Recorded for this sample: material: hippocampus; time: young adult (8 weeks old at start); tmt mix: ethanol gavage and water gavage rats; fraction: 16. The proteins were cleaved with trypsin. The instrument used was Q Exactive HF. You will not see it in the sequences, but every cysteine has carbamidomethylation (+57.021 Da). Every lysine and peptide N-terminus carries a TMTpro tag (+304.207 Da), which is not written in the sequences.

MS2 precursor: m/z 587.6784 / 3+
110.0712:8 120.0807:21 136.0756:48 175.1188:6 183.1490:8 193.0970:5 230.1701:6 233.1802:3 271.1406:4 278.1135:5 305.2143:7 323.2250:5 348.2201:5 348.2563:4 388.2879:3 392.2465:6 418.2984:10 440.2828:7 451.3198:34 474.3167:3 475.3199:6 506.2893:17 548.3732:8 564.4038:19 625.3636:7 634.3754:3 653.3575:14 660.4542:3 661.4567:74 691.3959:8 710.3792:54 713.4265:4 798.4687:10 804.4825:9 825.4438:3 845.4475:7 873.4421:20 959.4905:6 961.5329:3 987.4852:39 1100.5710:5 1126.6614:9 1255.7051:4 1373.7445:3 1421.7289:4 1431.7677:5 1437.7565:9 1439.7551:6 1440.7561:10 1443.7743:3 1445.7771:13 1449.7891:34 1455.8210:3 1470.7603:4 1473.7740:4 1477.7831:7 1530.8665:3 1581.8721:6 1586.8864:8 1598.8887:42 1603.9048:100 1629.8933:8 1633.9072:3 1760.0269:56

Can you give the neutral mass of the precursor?
1760.013 Da, the result of (m/z minus 1.00728) times 3.

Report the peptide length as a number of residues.
Residues: 10.

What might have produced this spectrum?
* SNFGYNIPLK (0.99)

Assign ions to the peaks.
{"120.0807": "imm F", "136.0756": "imm Y", "278.1135": "internal YN", "305.2143": "tag ion", "392.2465": "b1", "451.3198": "y1", "506.2893": "b2", "564.4038": "y2", "625.3636": "a3", "653.3575": "b3", "661.4567": "y3", "710.3792": "b4", "845.4475": "a5", "873.4421": "b5", "959.4905": "a6", "987.4852": "b6", "1100.5710": "b7"}

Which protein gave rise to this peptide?
Proteasome subunit alpha type-3 (Psma3, P18422), residues 101 to 110; the same sequence is also encoded elsewhere (other genes: 2).

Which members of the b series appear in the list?
b1, b2, b3, b4, b5, b6 and b7.